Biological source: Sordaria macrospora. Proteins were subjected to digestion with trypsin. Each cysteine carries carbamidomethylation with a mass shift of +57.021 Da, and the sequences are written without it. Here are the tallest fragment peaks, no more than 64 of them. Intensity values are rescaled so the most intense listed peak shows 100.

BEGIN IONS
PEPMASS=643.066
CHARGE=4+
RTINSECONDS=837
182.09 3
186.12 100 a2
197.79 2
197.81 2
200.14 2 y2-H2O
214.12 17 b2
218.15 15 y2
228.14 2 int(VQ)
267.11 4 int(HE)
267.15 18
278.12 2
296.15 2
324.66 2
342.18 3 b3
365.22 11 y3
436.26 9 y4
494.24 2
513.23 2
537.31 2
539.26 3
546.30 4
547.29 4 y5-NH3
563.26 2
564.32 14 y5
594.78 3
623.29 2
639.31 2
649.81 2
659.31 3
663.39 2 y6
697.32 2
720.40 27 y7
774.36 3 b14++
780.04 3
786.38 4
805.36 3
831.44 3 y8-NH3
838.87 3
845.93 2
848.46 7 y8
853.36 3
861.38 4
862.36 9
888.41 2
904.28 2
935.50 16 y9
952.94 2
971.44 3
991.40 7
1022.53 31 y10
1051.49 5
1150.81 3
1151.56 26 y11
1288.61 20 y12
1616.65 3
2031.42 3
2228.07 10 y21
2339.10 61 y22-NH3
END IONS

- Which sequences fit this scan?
  1. NVQASKDHSNSIHESSQGVQAFAK 99%

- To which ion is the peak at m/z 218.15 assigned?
  m/z 218.15 is assigned as y2, that is, the last 2 residues (AK), charge 1+.

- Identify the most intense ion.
  m/z 186.12 is identified as a2, representing the first 2 residues (NV), charge 1+, minus CO.

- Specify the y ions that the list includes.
  y2, y3, y4, y5, y6, y7, y8, y9, y10, y11, y12 and y21.